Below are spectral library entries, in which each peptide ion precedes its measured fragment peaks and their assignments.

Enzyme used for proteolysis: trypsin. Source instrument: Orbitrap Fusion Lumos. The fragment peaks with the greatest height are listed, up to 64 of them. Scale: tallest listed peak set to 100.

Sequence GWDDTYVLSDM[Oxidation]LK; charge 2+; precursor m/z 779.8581
mz=102.178, rel=7
mz=114.426, rel=8
mz=129.102, rel=11, label=y1-H2O
mz=130.065, rel=14
mz=132.080, rel=61
mz=136.732, rel=9
mz=151.490, rel=11
mz=156.496, rel=13
mz=159.091, rel=27, label=imm W
mz=162.752, rel=9
mz=172.167, rel=13
mz=178.213, rel=41
mz=183.823, rel=11
mz=187.086, rel=38
mz=195.325, rel=12
mz=203.139, rel=11
mz=214.460, rel=13
mz=216.112, rel=100, label=a2
mz=242.076, rel=19
mz=244.108, rel=99, label=b2
mz=294.120, rel=13
mz=314.099, rel=15, label=internal DDT-H2O
mz=332.108, rel=17, label=internal DDT
mz=350.103, rel=16, label=internal SDM[Oxidation]
mz=360.308, rel=13
mz=407.230, rel=23, label=y3
mz=474.162, rel=19, label=b4
mz=522.257, rel=23, label=y4
mz=545.293, rel=36, label=y5-CH4SO
mz=609.291, rel=35, label=y5
mz=658.377, rel=59, label=y6-CH4SO
mz=680.189, rel=14
mz=722.374, rel=88, label=y6
mz=757.445, rel=44, label=y7-CH4SO
mz=821.446, rel=48, label=y7
mz=920.513, rel=28, label=y8-CH4SO
mz=984.512, rel=38, label=y8
mz=1251.594, rel=20
mz=1315.609, rel=26, label=y11
mz=1465.850, rel=15
Estimated probability: 0.99

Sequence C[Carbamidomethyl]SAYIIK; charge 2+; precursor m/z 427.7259
mz=102.000, rel=8
mz=111.055, rel=7
mz=116.016, rel=19
mz=120.081, rel=44
mz=129.065, rel=10
mz=129.102, rel=53, label=y1-H2O
mz=130.086, rel=74, label=y1-NH3
mz=133.032, rel=5
mz=133.043, rel=80, label=a1
mz=134.027, rel=5
mz=144.011, rel=8
mz=147.112, rel=100, label=y1
mz=157.060, rel=20
mz=158.027, rel=6
mz=161.037, rel=8
mz=173.128, rel=16
mz=175.053, rel=17
mz=183.148, rel=14
mz=185.037, rel=7
mz=199.180, rel=9
mz=200.140, rel=6
mz=201.123, rel=9
mz=203.048, rel=22
mz=207.112, rel=19, label=internal AY-CO
mz=211.144, rel=13
mz=218.150, rel=24
mz=220.075, rel=44, label=a2
mz=230.057, rel=5, label=b2-H2O
mz=230.127, rel=5
mz=233.165, rel=8
mz=235.107, rel=33, label=internal AY
mz=242.186, rel=9, label=y2-H2O
mz=248.069, rel=20, label=b2
mz=260.196, rel=74, label=y2
mz=261.159, rel=12
mz=282.180, rel=14
mz=299.080, rel=7
mz=304.128, rel=40, label=internal SAY-H2O
mz=317.090, rel=31
mz=322.140, rel=31, label=internal SAY
mz=329.699, rel=9
mz=331.234, rel=11
mz=335.101, rel=16
mz=348.191, rel=48, label=internal AYI
mz=373.279, rel=39, label=y3
mz=401.132, rel=6
mz=407.229, rel=8
mz=417.213, rel=9
mz=419.137, rel=8
mz=435.223, rel=32, label=internal SAYI
mz=436.164, rel=11
mz=447.135, rel=10
mz=454.175, rel=11, label=a4
mz=464.158, rel=32, label=b4-H2O
mz=465.148, rel=10
mz=482.171, rel=8, label=b4
mz=520.350, rel=26
mz=541.308, rel=17
mz=567.260, rel=8
mz=577.242, rel=9, label=b5-H2O
mz=607.381, rel=53, label=y5
mz=658.390, rel=6
mz=694.412, rel=53, label=y6
mz=836.435, rel=11
Estimated probability: 0.99